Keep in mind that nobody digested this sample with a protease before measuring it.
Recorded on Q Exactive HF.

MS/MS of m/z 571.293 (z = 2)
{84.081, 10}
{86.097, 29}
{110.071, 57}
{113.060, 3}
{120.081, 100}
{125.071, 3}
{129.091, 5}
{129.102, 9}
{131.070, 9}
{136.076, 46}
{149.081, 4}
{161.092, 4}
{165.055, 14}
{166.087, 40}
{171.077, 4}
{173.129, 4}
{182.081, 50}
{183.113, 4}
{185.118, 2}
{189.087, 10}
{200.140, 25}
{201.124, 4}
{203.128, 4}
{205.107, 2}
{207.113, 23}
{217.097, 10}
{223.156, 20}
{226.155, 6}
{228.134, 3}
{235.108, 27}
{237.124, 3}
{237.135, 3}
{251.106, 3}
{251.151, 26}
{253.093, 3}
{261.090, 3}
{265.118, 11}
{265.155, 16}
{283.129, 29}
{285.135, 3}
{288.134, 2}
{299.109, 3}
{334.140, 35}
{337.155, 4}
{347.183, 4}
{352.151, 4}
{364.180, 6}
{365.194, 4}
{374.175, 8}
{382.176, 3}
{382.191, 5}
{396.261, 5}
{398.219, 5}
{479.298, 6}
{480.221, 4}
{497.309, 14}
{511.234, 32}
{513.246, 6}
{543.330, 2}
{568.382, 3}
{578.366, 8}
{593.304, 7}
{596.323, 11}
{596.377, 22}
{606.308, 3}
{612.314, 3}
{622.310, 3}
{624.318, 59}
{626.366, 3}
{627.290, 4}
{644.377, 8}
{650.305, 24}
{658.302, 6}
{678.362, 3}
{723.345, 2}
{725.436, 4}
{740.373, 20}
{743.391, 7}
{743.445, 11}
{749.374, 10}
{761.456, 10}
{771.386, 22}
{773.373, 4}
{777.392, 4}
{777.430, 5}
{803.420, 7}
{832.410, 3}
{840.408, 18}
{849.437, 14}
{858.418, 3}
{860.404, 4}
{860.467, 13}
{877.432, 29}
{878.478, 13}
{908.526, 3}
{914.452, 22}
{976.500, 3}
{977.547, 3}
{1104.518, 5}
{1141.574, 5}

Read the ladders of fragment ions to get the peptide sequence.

Precursor: m/z 571.293; charge: 2+; neutral mass: 1140.571 Da.

y series from the C-terminal end, starting value H2O + H+ (19.018):
y1 166.087: +147.069 = F
y2 265.155: +99.068 = V
y 777.392: +512.237 = a stretch of undetermined residues
y 914.452: +137.060 = H
Final y -> MH+: 227.13 = a gap consistent with A + R, or L/I + N, or Q + V

b series, read from the N-terminus, starting from a proton (1.007):
b2 228.134: +227.127 = a gap consistent with A + R, or L/I + N, or Q + V
b3 365.194: +137.060 = H
b4 480.221: +115.027 = D
b5 593.304: +113.083 = L/I
b6 740.373: +147.069 = F
b7 877.432: +137.059 = H
b8 976.500: +99.068 = V
What remains between the final b ion and the whole peptide (MH+, less water)? 147.07 = F

From these steps alone: [227.127]HDLFHVF. Any L could be I.

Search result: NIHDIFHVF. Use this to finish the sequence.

227.127 Da is NI, whose residues add up to 227.127.
The peptide's calculated mass is 1140.572 Da.

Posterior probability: 99%
Fragment matches: L/I immonium 86.097 | H immonium 110.071 | F immonium 120.081 | y1 166.087 | a2 200.140 | b2 228.134 | y2 265.155 | b3-H2O 347.183 | b3 365.194 | IFH internal 398.219 | b4 480.221 | HDIF internal 513.246 | b5 593.304 | b6-NH3 723.345 | b6 740.373 | y6 777.392 | a7 849.437 | b7-NH3 860.404 | b7 877.432 | y7 914.452 | b8 976.500 | p 1141.574
Another precursor seems to contribute: HIMEIFSTY (2+, m/z 570.77): y1 182.081 | b2 251.151 | y2 283.129 | b3 382.191 | b4 511.234 | b5 624.318 | b6 771.386 | b7 858.418